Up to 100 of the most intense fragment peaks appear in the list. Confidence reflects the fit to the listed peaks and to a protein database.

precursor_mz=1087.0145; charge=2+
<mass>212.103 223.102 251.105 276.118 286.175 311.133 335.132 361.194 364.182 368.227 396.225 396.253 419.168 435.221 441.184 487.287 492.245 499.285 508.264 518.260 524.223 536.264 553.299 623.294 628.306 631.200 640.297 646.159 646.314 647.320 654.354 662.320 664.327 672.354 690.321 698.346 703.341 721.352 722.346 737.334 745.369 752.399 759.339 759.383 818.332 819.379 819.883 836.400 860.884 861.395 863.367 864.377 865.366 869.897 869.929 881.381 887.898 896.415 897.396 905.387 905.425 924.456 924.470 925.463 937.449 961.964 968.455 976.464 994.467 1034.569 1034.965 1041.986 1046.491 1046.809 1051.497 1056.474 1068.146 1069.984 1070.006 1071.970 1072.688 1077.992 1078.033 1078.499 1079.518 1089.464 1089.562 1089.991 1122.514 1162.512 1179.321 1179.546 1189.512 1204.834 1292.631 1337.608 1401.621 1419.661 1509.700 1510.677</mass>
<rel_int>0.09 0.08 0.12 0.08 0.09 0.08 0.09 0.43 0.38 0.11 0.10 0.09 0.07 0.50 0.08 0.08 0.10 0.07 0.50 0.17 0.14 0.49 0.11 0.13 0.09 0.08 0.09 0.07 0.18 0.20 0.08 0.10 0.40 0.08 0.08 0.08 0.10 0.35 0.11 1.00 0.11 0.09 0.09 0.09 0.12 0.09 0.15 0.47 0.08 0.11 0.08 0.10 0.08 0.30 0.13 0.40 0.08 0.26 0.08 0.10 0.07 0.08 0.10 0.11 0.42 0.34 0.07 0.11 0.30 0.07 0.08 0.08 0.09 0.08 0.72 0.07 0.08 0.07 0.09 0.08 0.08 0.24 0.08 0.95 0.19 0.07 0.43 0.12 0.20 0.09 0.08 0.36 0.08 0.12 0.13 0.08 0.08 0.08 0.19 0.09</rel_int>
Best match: SYIATQGC[+57.0215]LQNTVNDFWR 99%
Elemental formula: C95H141N27O30S
Calculated monoisotopic mass: 2172.0058 Da
Precursor error: +4.0 ppm
Cleavages seen: 15 of 17
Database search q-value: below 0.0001
Protein's organism: Homo sapiens
Neutral mass: 2172.014 Da
Peak identities: {"b2+": 251.105, "int. IAT": 286.175, "y2+": 361.194, "b3+": 364.182, "b4+": 435.221, "y3+": 508.264, "b5-H2O+": 518.260, "b5+": 536.264, "y4+": 623.294, "b6-H2O+": 646.314, "b6+": 664.327, "b7-H2O+": 703.341, "b7+": 721.352, "y5+": 737.334, "y13++": 819.379, "y13++ isotope": 819.883, "y6+": 836.400, "y14-H2O++": 860.884, "y14-NH3++": 861.395, "b8-H2O+": 863.367, "y14++": 869.897, "b8+": 881.381, "y15-H2O++": 896.415, "y15++": 905.425, "y7+": 937.449, "y16++": 961.964, "b9-H2O+": 976.464, "b9+": 994.467, "y17-NH3++": 1034.965, "y8+": 1051.497, "precursor-H2O++": 1077.992, "precursor-NH3++": 1078.499, "b10+": 1122.514, "y9-NH3+": 1162.512, "y9+": 1179.546, "y10+": 1292.631, "b12+": 1337.608, "b13-NH3+": 1419.661, "y12+": 1509.700}

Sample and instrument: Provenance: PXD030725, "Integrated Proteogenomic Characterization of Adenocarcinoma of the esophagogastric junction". The biological source of the sample is Homo sapiens. The sample: material: esophagogastric junction tissue. Peptides were produced with trypsin as the protease. These spectra were measured on autoflex.